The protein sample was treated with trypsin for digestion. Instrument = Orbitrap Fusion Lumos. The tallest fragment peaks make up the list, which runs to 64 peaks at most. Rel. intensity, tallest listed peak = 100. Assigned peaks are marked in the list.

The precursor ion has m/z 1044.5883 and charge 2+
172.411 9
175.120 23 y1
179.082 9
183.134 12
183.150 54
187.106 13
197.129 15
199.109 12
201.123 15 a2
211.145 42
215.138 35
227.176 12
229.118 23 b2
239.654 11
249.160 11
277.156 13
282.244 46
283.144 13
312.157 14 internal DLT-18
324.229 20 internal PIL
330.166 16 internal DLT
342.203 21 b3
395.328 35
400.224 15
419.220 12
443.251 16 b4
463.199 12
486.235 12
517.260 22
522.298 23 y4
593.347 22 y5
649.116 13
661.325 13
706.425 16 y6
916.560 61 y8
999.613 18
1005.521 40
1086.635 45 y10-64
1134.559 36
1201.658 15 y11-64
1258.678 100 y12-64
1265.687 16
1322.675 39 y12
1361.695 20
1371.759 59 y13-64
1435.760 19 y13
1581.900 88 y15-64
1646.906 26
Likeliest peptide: IDLTPILGDSM[Oxidation]PILASFLR, very likely, 90%
Mods: oxidation on M11 | Molecular formula: C95H158N22O28S | Precursor mass error: +13.6 ppm | Order taken from the database: I1-D2, P5-I6, G8-M11, P12-I13, S16-L18